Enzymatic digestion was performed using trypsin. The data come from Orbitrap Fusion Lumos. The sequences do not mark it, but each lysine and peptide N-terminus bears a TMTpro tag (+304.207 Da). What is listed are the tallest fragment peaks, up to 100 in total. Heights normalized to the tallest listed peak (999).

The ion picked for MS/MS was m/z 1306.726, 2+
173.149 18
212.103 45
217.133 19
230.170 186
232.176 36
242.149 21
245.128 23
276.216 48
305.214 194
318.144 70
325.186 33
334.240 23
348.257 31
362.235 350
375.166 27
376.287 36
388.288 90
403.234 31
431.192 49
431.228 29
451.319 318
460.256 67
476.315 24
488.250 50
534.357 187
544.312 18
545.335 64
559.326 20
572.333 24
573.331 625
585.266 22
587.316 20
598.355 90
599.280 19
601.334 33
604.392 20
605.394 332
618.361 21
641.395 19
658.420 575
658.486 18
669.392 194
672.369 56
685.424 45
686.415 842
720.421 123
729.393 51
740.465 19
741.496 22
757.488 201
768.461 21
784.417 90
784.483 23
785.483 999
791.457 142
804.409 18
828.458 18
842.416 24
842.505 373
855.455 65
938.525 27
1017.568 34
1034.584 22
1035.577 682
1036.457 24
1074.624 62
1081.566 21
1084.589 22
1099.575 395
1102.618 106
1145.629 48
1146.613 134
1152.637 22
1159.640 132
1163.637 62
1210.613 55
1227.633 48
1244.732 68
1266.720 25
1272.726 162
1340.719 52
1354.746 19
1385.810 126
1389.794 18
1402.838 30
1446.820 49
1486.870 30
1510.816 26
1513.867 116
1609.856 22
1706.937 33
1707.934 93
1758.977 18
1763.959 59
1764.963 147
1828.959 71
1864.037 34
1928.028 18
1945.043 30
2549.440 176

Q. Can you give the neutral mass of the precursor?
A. Computed: 2611.437 Da. Method: (m/z − 1.00728) × 2.

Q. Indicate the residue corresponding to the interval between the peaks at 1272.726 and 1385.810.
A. Spacing 113.084 -> leucine or isoleucine (L/I), residue mass 113.084.

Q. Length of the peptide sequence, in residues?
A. 19 residues.

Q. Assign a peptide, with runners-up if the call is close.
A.
1. GPNIVGPYGILQPFADAM[Oxidation]K 99%

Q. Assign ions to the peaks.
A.
212.103 → internal PN
217.133 → internal PF-CO
242.149 → internal LQ
245.128 → internal PF
305.214 → tag ion
318.144 → internal GPY
325.186 → internal PNI
334.240 → a1
362.235 → b1
375.166 → internal GPYG
431.192 → internal PFAD
431.228 → internal PYGI
451.319 → y1
534.357 → y2-CH4SO
544.312 → internal PYGIL
545.335 → a3
573.331 → b3
598.355 → y2
605.394 → y3-CH4SO
658.420 → a4
669.392 → y3
672.369 → internal PYGILQ
686.415 → b4
720.421 → y4-CH4SO
757.488 → a5
768.461 → b5-NH3
784.417 → y4
785.483 → b5
791.457 → y5-CH4SO
842.505 → b6
855.455 → y5
938.525 → y6-CH4SO
1035.577 → y7-CH4SO
1074.624 → a8
1081.566 → y7-H2O
1099.575 → y7
1102.618 → b8
1159.640 → b9
1163.637 → y8-CH4SO
1210.613 → y8-NH3
1227.633 → y8
1244.732 → a10
1272.726 → b10
1340.719 → y9
1385.810 → b11
1446.820 → y11-CH4SO
1510.816 → y11
1513.867 → b12
1706.937 → y13-CH4SO
1763.959 → y14-CH4SO

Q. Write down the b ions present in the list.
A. b1, b3, b4, b5, b6, b8, b9, b10, b11 and b12.

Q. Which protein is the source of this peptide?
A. NADH-ubiquinone oxidoreductase chain 1 (Mtnd1, P03888), residues 36 to 54 (not unique: other genes encoding it, 2).

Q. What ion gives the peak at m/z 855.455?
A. The ion at m/z 855.455 is y5, corresponding to the last 5 residues (ADAMK), charge 1+.

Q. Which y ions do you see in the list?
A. y1, y2, y3, y4, y5, y7, y8, y9 and y11.